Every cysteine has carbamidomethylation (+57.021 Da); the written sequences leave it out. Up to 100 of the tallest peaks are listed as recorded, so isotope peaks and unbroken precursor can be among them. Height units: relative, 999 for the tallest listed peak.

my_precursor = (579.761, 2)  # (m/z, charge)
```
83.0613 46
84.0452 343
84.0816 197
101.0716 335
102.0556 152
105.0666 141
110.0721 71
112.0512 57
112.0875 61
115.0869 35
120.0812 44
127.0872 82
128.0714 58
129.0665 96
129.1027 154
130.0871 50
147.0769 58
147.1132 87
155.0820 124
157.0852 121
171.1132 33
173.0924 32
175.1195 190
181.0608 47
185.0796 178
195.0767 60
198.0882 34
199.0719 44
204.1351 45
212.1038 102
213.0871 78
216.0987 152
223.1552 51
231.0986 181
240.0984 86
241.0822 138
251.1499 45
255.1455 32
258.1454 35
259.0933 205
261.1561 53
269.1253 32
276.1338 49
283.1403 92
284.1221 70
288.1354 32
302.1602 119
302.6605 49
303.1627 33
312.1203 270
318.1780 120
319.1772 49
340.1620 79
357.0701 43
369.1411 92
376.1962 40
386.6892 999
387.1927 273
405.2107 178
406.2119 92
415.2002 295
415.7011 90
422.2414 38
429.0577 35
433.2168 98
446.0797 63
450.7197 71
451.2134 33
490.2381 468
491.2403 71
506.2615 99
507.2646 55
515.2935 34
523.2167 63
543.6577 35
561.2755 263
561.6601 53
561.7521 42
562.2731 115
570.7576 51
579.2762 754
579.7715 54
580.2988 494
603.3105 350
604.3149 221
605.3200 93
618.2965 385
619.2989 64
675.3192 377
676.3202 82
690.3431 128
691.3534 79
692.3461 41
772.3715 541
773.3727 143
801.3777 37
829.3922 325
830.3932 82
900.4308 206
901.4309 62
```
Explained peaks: y1 +R at 175.1195; y3 +GS at 319.1772; y4 +G at 376.1962; y5 +G at 433.2168; y6 +G at 490.2381; y7 +A at 561.2755; y8 +G at 618.2965; y9 +G at 675.3192; y10 +P at 772.3715; y10++ at 386.6892; y11 +G at 829.3922; y11++ at 415.2002; y12 +A at 900.4308; y12++ at 450.7197; b2 +EE at 259.0933; b2-H2O at 241.0822; b3-H2O at 312.1203; b4-H2O at 369.1411; b6-H2O at 523.2167; a1 at 102.0556; a2 at 231.0986; precursor-H2O++ at 570.7576; int AG-CO at 101.0716; int GP-CO at 127.0872; int AG at 129.0665; int GP at 155.0820; int GPG at 212.1038; int GPGG at 269.1253; int AGPG at 283.1403; int PGGAG at 340.1620; imm(E-H2O) at 84.0452; imm(R-NH3) at 112.0875; y10++ M+1 at 387.1927; y11++ M+1 at 415.7011; y6 M+1 at 491.2403; y8 M+1 at 619.2989; y9 M+1 at 676.3202; y10 M+1 at 773.3727; y11 M+1 at 830.3932; y12 M+1 at 901.4309
Best candidate: EEAGPGGAGGGGSR (99%)
Chemical formula: C44H71N17O20
Share of listed intensity explained: 57%
Bonds covered: 11 of 13
Organism: Homo sapiens
Residues whose order the peaks leave open: G12-S13

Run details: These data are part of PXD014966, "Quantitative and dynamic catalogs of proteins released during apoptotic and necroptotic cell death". Sample from Homo sapiens. Conditions of this sample: time: 7 h; method: label-free. The protein sample was treated with trypsin for digestion. Fragmentation was done with HCD.